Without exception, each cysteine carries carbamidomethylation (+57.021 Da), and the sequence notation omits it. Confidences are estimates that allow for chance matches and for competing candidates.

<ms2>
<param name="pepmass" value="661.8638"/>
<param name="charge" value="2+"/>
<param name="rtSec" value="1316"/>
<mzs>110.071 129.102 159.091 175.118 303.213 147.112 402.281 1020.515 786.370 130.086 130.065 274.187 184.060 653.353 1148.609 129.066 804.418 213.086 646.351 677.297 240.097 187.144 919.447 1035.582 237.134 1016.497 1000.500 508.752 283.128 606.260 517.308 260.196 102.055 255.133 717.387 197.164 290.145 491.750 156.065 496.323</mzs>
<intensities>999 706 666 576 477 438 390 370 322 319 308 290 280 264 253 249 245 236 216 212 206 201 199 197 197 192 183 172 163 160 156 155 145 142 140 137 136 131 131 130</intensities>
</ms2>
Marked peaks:
175.12,y1 +R
303.21,y2 +K
1035.58,y8
1020.52,b8
1148.61,b9 +K
653.35,prec-17^2+
102.06,immonium E
Best hit: MRDVILYEKR
Confidence in the match: very likely
Modified residues: none
Error: -3.5 ppm
Matched intensity: 21%
Cleavages seen: 3 of 9
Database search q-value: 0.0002

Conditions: For digestion, trypsin was used. Mass spectrometer: Q Exactive HF-X.